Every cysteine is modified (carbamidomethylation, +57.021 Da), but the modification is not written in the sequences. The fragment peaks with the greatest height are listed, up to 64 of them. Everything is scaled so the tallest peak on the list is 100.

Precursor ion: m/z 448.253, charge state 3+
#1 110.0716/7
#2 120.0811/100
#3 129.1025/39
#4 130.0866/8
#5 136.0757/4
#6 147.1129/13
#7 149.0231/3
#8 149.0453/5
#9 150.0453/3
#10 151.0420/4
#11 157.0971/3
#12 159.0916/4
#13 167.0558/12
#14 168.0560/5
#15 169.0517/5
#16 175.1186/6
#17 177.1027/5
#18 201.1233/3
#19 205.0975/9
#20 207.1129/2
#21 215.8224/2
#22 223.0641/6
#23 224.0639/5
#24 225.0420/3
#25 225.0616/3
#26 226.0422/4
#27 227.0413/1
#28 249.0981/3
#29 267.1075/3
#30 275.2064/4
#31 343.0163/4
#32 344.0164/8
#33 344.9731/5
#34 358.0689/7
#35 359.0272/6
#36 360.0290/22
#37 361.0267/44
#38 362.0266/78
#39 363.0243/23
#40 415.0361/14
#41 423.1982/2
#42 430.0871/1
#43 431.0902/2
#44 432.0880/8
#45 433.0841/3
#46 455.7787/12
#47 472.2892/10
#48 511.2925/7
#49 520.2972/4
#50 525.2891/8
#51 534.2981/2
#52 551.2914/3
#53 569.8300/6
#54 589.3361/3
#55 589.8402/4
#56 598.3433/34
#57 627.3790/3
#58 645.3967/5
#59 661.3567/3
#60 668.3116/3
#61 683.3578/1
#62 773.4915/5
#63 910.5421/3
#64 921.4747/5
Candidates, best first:
1. FGVEHKEQLKK	99%
Modifications: none; Formula: C61H99N17O17; Calculated monoisotopic mass: 1341.7405 Da; Explained intensity: 44%; Bonds covered: 8 of 10; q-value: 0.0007; Protein: Transcription-repair-coupling factor (mfd, Q0RCG4)
Labelled peaks: y1+ at 147.1129, y2+ at 275.2064, y5+ at 645.3967, y6+ at 773.4915, y7+ at 910.5421, y7++ at 455.7787, y8++ at 520.2972, y9++ at 569.8300, y10++ at 598.3433, b2+ at 205.0975, y1-H2O+ at 129.1025, y1-NH3+ at 130.0866, y5-H2O+ at 627.3790, y8-H2O++ at 511.2925, y10-H2O++ at 589.3361, y10-NH3++ at 589.8402, a2+ at 177.1027, int GVEH at 423.1982, imm(H) at 110.0716, imm(F) at 120.0811

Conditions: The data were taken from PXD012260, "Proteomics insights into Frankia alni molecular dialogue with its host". Taxonomy: Frankia alni ACN14a. Conditions of this sample: strain: ACN14a. The sample was digested using trypsin. Measured on Q Exactive.